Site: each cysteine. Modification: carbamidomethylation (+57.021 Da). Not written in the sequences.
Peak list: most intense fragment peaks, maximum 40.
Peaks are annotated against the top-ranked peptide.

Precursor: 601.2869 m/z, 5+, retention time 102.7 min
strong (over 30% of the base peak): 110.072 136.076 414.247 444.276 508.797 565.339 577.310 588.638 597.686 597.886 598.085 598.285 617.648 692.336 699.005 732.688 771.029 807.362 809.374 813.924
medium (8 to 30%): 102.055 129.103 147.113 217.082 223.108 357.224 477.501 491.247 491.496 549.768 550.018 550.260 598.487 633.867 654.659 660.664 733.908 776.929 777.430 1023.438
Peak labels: 444.276 (y(8)++); 508.797 (y(9)++ +E); 565.339 (y(10)++ +I); 633.867 (y(11)++ +H); 733.908 (y(13)++ +AE); 813.924 (y(14)++ +C); 588.638 (y(15)+++ +H); 617.648 (y(16)+++ +S); 660.664 (y(17)+++ +E); 699.005 (y(18)+++ +D); 732.688 (y(19)+++ +T); 771.029 (y(20)+++ +D); 809.374 (y(21)+++ +D); 357.224 (b(3)+ +RSI); 414.247 (b(4)+ +G); 577.310 (b(5)+ +Y); 692.336 (b(6)+ +D); 807.362 (b(7)+ +D); 1023.438 (b(9)+ +TD); 597.686 (precursor-H2O^5); 597.886 (precursor-NH3^5); 217.082 (int. DT); 102.055 (immonium E); 110.072 (immonium H); 136.076 (immonium Y); 598.085 (precursor-NH3^5 M+1); 598.285 (precursor-NH3^5 M+2); 598.487 (precursor-NH3^5 M+3)
Leading candidate: RSIGYDDTDESHCAEHIESRTLAIAR - almost certain
Elemental formula: C123H196N40O46S
Theoretical neutral mass: 3001.3948 Da
Precursor error: +1.1 ppm
Matched intensity: 84%
Cleavages seen: 15 of 25
Neutral mass: 3001.398 Da

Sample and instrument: The sample comes from Homo sapiens. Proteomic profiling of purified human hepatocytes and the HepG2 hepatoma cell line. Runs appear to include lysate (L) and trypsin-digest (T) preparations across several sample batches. Conditions of this sample: method: Q Exactive, LC-MS/MS. Proteolysis: trypsin. Peptides were fragmented with HCD.